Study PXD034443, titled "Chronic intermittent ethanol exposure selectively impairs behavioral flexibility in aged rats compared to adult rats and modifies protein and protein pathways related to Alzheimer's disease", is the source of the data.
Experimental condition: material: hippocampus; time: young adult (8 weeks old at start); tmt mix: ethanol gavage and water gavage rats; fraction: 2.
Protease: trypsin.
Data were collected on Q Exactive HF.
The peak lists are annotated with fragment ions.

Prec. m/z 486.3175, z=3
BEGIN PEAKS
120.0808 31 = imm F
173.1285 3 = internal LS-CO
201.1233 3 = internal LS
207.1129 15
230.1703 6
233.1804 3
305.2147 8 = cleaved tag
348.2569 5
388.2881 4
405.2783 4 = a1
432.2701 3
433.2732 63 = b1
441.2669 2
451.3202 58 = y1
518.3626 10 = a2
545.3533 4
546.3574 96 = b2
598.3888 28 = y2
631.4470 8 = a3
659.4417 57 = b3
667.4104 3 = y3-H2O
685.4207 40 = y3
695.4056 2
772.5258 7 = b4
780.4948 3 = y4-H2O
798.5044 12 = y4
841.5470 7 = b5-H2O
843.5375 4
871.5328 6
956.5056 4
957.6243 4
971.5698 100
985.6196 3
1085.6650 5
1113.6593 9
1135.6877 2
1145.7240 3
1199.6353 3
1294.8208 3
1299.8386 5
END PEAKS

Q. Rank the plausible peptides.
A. [TMTpro]-QLLLSFK[TMTpro] (high)

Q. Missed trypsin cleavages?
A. None present.

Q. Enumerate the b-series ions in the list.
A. b1, b2, b3 and b4.

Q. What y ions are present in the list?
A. y1, y2, y3 and y4.